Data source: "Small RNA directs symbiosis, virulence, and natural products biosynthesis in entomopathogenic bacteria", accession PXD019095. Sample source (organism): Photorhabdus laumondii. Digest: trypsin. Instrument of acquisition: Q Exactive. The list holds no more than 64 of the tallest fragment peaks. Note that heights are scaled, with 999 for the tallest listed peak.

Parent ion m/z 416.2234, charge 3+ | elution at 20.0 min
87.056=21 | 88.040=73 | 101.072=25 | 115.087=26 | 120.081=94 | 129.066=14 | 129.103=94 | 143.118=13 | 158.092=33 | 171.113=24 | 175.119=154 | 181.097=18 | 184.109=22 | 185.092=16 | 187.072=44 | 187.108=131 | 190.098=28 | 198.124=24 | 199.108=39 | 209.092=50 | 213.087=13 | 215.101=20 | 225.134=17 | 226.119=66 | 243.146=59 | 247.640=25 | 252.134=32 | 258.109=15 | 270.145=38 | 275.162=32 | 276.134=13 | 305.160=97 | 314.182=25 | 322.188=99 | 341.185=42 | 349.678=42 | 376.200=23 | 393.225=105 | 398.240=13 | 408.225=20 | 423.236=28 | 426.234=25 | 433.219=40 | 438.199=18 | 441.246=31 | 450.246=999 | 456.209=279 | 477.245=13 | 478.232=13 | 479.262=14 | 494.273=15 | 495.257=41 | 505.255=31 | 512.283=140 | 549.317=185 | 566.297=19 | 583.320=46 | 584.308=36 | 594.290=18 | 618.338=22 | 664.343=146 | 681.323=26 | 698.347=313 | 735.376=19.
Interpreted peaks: 87.056 a1, 88.040 imm D, 101.072 int(GA-CO), 120.081 imm F, 129.066 int(GA), 158.092 y1-NH3, 171.113 int(PT-CO), 175.119 y1, 181.097 int(PT-H2O), 187.072 int(AD), 187.108 int(DV-CO), 199.108 int(PT), 215.101 int(DV), 225.134 b2-H2O, 226.119 b2-NH3, 243.146 b2, 247.640 b5-H2O 2+, 252.134 int(PTA-H2O), 258.109 int(AAD), 270.145 int(PTA), 275.162 y5 2+, 276.134 int(GAF), 305.160 y2-NH3, 322.188 y2, 341.185 int(PTAA), 349.678 b7 2+, 376.200 y3-NH3, 393.225 y3, 398.240 int(KPTA), 423.236 b4-H2O, 433.219 y4-NH3, 441.246 b4, 450.246 y4, 456.209 int(PTAAD), 494.273 b5-H2O, 495.257 b5-NH3, 512.283 b5, 549.317 y5, 566.297 b6-NH3, 583.320 b6, 664.343 y6, 681.323 b7-NH3, 698.347 b7, 735.376 y7
Rank 1: NKPTAADVGAFR (firm)
Molecular formula: C54H87N17O17
Error: +1.4 ppm
Bond coverage: 9 of 11
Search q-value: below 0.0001
Source protein: Phage tail protein C-terminal domain-containing protein (GPY51_05985, A0A6L9JL28)
Protein positions: 275-286
Observed mass: 1245.648 Da
Residues the ladder does not order: N1-K2, P3-T4